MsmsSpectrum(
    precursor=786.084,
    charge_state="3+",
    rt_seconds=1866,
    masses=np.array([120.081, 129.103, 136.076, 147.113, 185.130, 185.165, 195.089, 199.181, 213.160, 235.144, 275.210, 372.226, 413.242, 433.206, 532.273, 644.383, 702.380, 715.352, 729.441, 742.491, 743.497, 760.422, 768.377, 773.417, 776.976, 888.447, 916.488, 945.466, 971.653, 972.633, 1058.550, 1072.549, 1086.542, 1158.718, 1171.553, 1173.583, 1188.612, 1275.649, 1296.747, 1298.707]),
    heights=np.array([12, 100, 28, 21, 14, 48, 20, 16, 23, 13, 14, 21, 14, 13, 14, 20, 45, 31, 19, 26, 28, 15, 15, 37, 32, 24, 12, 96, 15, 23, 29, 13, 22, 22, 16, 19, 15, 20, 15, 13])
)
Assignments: y3 at 433.206, y4 at 532.273, y6 at 702.380, y7 at 773.417, y8 at 888.447, y9 at 945.466, y10 at 1058.550, y11 at 1173.583, y20++ at 1072.549, b2 at 213.160, b12 at 1298.707, a2 at 185.165
Plausible peptides:
* VITNIKDLSAQDLGDAGLVEER - 0.90
Modified residues: none
Calculated monoisotopic mass: 2355.2282 Da
Cleavages seen: 9 of 21
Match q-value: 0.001
Protein match: Thermosome subunit (HNP90_000344, A0A7J9PFB7)
Organism: Methanococcus maripaludis
Neutral mass: 2355.230 Da
Peptide ends: one end was not made by the enzyme
Order not fixed by the main ion series: V1-I2, T3-Q11, G17-L18, E20-R22

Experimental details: The study covers Nitratidesulfovibrio vulgaris str. Hildenborough and Methanococcus maripaludis S2. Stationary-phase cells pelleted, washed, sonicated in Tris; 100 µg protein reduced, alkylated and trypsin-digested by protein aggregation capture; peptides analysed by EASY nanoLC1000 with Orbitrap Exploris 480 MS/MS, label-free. Sample conditions: treatment: monoculture; material: whole cells; medium: CCMA medium, anaerobic, 37 °C; time: stationary phase. The proteins had been digested by trypsin. These are HCD spectra acquired on Orbitrap Exploris 480.